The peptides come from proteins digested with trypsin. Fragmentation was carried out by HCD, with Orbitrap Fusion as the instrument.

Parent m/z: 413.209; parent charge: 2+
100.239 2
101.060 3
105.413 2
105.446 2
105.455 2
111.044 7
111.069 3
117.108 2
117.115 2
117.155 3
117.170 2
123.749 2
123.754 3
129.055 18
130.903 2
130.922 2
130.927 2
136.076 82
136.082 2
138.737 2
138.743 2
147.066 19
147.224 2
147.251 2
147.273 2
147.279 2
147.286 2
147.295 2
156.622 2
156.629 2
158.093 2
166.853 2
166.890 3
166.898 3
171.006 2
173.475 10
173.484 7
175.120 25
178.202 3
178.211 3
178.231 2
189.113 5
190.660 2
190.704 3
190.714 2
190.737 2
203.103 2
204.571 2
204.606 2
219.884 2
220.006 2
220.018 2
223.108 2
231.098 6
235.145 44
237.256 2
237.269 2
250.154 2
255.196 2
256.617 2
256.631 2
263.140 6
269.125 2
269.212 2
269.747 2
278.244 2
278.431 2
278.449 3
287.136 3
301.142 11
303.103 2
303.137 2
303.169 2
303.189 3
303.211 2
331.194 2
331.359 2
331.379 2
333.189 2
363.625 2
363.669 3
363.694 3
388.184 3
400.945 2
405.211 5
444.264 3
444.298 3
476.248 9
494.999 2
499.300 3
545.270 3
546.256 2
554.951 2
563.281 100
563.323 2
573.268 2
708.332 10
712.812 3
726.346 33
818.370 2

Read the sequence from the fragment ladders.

The neutral mass of the precursor (m/z 413.209, 2+) is 824.403 Da.

y series, C-terminal residue first, counted from water plus a proton (19.018):
y1 175.120: +156.102 = R
y3 405.211: +230.091 = a gap consistent with E + T, or M + V
y4 476.248: +71.037 = A
y5 563.281: +87.033 = S
y6 726.346: +163.065 = Y
From the final y ion to the full peptide (MH+): 99.06 = V

Together the steps give VYSA[230.091]R, with each open stretch written as its mass.

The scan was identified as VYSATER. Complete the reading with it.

The gap of 230.091 is TE, calculated 230.090.
Total: 824.403 Da calculated, 824.403 Da from the precursor.

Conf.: 0.99
Matched peaks:
Imm-Y 136.076
y1-17 158.093
y1 175.120
int TE-28 203.103
int TE 231.098
a2 235.145
b2 263.140
y2-17 287.136
y3-17 388.184
y3 405.211
y4 476.248
y5-18 545.270
y5-17 546.256
y5 563.281
y6-18 708.332
y6 726.346